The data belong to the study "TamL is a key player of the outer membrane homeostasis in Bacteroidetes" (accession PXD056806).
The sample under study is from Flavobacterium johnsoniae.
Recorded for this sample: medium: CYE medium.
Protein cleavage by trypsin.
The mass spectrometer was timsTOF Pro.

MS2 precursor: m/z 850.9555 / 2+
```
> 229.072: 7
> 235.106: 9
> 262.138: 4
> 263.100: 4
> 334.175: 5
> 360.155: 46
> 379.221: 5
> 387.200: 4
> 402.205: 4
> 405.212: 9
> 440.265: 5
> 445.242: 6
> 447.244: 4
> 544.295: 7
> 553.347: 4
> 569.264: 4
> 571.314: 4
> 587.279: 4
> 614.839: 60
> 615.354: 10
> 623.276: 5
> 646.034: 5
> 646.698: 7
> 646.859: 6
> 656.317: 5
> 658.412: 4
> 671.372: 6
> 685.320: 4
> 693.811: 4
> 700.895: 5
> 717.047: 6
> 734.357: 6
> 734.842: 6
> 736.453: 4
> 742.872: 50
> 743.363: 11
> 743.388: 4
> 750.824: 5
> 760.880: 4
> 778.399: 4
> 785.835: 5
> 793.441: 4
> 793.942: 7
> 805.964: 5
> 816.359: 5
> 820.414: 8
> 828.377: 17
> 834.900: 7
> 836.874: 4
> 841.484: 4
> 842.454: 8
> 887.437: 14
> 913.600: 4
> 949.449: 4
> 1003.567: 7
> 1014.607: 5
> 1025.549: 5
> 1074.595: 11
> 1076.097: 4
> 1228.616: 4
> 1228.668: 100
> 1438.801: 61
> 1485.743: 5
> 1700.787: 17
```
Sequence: DFPLPQYSISIVHGK (99%)
PTMs: none; Calculated mass: 1699.8934 Da; Precursor mass error: +1.8 ppm; Backbone bonds with an ion: 7 of 14; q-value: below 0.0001; Source protein: ATP-dependent DNA helicase RecG (SAMN05444388_11047, A0A1M5SLI4); Location: 513-527
Peak assignments:
```
> 229.072: 7 ?
> 235.106: 9 a2+
> 262.138: 4 ?
> 263.100: 4 b2+
> 334.175: 5 ?
> 360.155: 46 b3+
> 379.221: 5 ?
> 387.200: 4 ?
> 402.205: 4 ?
> 405.212: 9 ?
> 440.265: 5 y4+
> 445.242: 6 ?
> 447.244: 4 ?
> 544.295: 7 ?
> 553.347: 4 y5+
> 569.264: 4 ?
> 571.314: 4 ?
> 587.279: 4 ?
> 614.839: 60 y11++
> 615.354: 10 ?
> 623.276: 5 ?
> 646.034: 5 ?
> 646.698: 7 ?
> 646.859: 6 ?
> 656.317: 5 ?
> 658.412: 4 ?
> 671.372: 6 y12++
> 685.320: 4 ?
> 693.811: 4 ?
> 700.895: 5 ?
> 717.047: 6 ?
> 734.357: 6 ?
> 734.842: 6 ?
> 736.453: 4 ?
> 742.872: 50 ?
> 743.363: 11 ?
> 743.388: 4 ?
> 750.824: 5 ?
> 760.880: 4 ?
> 778.399: 4 ?
> 785.835: 5 ?
> 793.441: 4 y14++
> 793.942: 7 y14++ iso1
> 805.964: 5 ?
> 816.359: 5 ?
> 820.414: 8 ?
> 828.377: 17 ?
> 834.900: 7 ?
> 836.874: 4 ?
> 841.484: 4 ?
> 842.454: 8 prec-NH3++
> 887.437: 14 ?
> 913.600: 4 ?
> 949.449: 4 ?
> 1003.567: 7 y9+
> 1014.607: 5 ?
> 1025.549: 5 ?
> 1074.595: 11 ?
> 1076.097: 4 ?
> 1228.616: 4 ?
> 1228.668: 100 y11+
> 1438.801: 61 y13+
> 1485.743: 5 ?
> 1700.787: 17 ?
```